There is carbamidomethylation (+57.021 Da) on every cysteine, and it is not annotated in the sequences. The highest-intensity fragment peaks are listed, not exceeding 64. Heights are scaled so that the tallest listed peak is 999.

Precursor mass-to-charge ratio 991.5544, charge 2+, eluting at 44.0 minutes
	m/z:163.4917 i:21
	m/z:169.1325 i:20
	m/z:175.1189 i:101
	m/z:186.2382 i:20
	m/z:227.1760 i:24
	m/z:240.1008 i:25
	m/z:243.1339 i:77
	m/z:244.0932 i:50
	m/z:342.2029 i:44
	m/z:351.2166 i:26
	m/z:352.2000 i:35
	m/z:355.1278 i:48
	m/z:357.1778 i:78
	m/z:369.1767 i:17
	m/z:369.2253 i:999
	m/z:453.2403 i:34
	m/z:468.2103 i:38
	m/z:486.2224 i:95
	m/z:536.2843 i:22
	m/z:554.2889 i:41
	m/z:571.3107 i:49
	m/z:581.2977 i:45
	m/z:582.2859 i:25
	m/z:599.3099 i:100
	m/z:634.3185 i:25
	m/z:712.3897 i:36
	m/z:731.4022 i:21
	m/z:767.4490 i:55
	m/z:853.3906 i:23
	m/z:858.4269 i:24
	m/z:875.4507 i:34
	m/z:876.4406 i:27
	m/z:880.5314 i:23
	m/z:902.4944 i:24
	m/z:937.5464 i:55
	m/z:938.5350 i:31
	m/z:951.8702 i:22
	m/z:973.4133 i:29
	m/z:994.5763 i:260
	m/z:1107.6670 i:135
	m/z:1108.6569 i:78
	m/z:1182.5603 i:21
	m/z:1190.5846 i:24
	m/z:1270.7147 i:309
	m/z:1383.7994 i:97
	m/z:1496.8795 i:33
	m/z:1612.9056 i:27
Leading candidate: LEQDLIYLGGLGIIDPPR [99%]
PTMs: none
Formula: C91H148N22O27
Precursor neutral mass: 1981.094 Da
Interpreted peaks: 175.1189 -> y1, 227.1760 -> internal-LI, 243.1339 -> b2, 244.0932 -> internal-QD, 342.2029 -> internal-DLI, 351.2166 -> y3-H2O, 352.2000 -> y3-NH3, 357.1778 -> internal-QDL, 369.2253 -> y3, 468.2103 -> b4-H2O, 486.2224 -> b4, 571.3107 -> a5, 581.2977 -> b5-H2O, 582.2859 -> b5-NH3, 599.3099 -> b5, 712.3897 -> b6, 767.4490 -> y7, 858.4269 -> b7-NH3, 875.4507 -> b7, 880.5314 -> y8, 937.5464 -> y9, 994.5763 -> y10, 1107.6670 -> y11, 1270.7147 -> y12, 1383.7994 -> y13, 1496.8795 -> y14

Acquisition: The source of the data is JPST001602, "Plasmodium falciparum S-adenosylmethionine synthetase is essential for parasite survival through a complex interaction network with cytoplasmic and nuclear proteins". Proteins were proteolysed with trypsin. Ions fragmented via HCD.